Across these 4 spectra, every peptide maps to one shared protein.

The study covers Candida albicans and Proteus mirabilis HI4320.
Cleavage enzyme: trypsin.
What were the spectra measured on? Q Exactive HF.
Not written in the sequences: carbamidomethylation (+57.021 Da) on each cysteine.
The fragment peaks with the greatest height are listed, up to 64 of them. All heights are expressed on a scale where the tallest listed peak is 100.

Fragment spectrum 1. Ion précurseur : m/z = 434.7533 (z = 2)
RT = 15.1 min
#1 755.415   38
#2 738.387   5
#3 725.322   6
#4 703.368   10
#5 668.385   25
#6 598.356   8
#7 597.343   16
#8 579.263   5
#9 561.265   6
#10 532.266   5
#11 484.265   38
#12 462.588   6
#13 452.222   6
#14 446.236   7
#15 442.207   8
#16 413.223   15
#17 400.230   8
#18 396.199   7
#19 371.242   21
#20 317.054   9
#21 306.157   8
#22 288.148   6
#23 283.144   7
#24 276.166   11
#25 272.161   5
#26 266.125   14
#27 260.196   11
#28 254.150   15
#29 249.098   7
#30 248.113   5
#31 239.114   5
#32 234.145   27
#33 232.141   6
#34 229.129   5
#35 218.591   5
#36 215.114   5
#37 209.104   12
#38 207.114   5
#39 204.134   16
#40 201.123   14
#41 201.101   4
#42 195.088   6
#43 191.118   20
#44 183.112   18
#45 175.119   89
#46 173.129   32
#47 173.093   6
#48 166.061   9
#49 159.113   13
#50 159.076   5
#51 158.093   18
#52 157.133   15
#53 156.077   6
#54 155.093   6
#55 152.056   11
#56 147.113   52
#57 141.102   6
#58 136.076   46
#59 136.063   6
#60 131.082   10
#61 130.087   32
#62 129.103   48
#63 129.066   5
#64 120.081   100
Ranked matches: {"ISALAHTR": 0.99}
Peak identities: 158.093 = y_1-17; 173.129 = a_2; 175.119 = y_1; 183.112 = b_2-18; 201.123 = b_2; 254.150 = b_3-18; 272.161 = b_3; 276.166 = y_2; 396.199 = y_3-17; 413.223 = y_3; 484.265 = y_4; 597.343 = y_5; 668.385 = y_6; 738.387 = y_7-17; 755.415 = y_7

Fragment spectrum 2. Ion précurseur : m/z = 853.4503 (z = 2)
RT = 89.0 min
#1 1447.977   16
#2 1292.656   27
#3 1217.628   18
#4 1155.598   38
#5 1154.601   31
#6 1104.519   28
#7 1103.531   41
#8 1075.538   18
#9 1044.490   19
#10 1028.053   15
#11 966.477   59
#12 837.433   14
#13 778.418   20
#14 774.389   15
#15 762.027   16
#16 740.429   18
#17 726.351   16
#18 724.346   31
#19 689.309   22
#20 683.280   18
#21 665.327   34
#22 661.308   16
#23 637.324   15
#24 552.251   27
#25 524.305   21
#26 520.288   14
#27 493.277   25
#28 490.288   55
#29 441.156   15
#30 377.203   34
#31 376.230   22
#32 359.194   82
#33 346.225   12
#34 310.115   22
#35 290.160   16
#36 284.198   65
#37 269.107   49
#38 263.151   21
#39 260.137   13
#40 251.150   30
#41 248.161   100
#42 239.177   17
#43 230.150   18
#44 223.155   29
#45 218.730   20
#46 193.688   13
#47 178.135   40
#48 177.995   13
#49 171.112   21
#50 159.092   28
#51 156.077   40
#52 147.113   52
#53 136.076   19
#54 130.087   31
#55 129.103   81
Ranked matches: {"LGIMHGDIEHLIETK": 0.99}
Peak identities: 129.103 = y_1-18; 130.087 = y_1-17; 147.113 = y_1; 171.112 = b_2; 223.155 = int. HL-28; 230.150 = y_2-18; 248.161 = y_2; 251.150 = int. HL; 269.107 = int. MH; 284.198 = b_3; 310.115 = int. HGD; 359.194 = y_3-18; 377.203 = y_3; 441.156 = int. MHGD; 490.288 = y_4; 493.277 = int. IEHL; 637.324 = y_11-18^2; 724.346 = b_7; 740.429 = y_6; 837.433 = b_8; 966.477 = b_9; 1075.538 = a_10; 1103.531 = b_10; 1154.601 = y_10; 1155.598 = y_10 13C

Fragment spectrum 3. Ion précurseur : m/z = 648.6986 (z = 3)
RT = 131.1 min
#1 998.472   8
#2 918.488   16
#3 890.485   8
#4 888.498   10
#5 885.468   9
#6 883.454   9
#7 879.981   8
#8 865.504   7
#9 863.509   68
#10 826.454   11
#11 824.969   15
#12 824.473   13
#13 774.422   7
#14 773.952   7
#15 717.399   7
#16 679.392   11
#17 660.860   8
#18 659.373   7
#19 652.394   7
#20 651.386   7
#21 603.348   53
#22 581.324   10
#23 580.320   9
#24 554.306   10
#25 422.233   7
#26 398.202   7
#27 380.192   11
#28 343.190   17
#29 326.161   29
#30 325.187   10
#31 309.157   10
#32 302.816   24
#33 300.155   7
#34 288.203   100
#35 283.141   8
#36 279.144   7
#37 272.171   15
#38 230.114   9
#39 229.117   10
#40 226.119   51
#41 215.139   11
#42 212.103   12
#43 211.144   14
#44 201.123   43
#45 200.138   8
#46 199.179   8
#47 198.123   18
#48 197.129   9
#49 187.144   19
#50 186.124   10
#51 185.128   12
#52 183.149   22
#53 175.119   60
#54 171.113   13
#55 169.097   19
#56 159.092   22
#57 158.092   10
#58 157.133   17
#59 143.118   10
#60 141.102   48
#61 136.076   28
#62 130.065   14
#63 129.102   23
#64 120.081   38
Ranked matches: {"APQTLIDWRPIVHELR": 0.99}
Peak identities: 141.102 = a_2; 158.092 = y_1-17; 159.092 = imm(W); 169.097 = b_2; 175.119 = y_1; 183.149 = int. PI-28; 187.144 = int. TL-28; 197.129 = int. TL-18; 198.123 = int. PQ-28; 201.123 = int. ID-28; 211.144 = int. PI; 212.103 = int. QT-18; 215.139 = int. TL; 226.119 = int. PQ; 229.117 = int. ID; 230.114 = int. QT; 279.144 = b_3-18; 288.203 = y_2; 343.190 = int. WR; 380.192 = b_4-18; 398.202 = b_4; 554.306 = y_4; 603.348 = y_9^2; 660.860 = y_10^2; 717.399 = y_11^2; 773.952 = y_12^2; 824.473 = y_13^2; 824.969 = y_13^2 13C; 863.509 = y_7; 879.981 = y_14-17^2; 888.498 = y_14^2

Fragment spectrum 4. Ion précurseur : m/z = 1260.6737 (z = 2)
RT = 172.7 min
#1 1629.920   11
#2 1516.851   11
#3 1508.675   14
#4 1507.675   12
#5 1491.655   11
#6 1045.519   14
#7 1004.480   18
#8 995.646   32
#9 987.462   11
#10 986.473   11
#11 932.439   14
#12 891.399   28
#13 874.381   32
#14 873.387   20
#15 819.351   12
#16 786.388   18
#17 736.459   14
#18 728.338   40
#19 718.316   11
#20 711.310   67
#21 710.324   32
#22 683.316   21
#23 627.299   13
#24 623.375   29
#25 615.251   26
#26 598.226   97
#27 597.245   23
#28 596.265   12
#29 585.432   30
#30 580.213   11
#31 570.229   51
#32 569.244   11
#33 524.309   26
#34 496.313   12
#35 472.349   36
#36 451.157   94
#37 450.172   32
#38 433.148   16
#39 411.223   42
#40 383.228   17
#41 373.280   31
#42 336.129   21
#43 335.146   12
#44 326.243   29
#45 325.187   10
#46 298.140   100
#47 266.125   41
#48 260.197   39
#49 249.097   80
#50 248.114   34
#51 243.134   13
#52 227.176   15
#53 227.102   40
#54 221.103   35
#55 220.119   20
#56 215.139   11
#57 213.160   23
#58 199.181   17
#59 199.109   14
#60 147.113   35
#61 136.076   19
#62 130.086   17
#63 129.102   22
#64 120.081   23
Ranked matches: {"QHSDFLYLTGFSEPEAILVLIK": 0.99}
Peak identities: 120.081 = imm(F); 129.102 = y_1-18; 130.086 = y_1-17; 136.076 = imm(Y); 147.113 = y_1; 199.109 = int. EP-28; 199.181 = int. IL-28; 213.160 = int. LV; 215.139 = int. LT; 227.102 = int. EP; 227.176 = int. IL; 248.114 = b_2-18; 249.097 = b_2-17; 260.197 = y_2; 266.125 = b_2; 298.140 = int. PEA; 326.243 = int. ILV; 335.146 = b_3-18; 336.129 = b_3-17; 373.280 = y_3; 411.223 = int. PEAI; 450.172 = b_4-18; 451.157 = b_4-17; 472.349 = y_4; 524.309 = int. PEAIL; 585.432 = y_5; 597.245 = b_5-18; 598.226 = b_5-17; 615.251 = b_5; 623.375 = int. PEAILV; 710.324 = b_6-18; 711.310 = b_6-17; 728.338 = b_6; 873.387 = b_7-18; 891.399 = b_7; 986.473 = b_8-18; 987.462 = b_8-17; 995.646 = y_9; 1004.480 = b_8; 1507.675 = b_13-18; 1508.675 = b_13-17; 1516.851 = y_14

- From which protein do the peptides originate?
  Xaa-Pro aminopeptidase (pepP, B4F0P2, Proteus mirabilis).

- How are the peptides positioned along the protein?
  QHSDFLYLTGFSEPEAILVLIK (43-64), APQTLIDWRPIVHELR (156-171), ISALAHTR (188-195), LGIMHGDIEHLIETK (326-340).

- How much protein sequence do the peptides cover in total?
  The coverage comes to 61 of 436 residues, or 14%.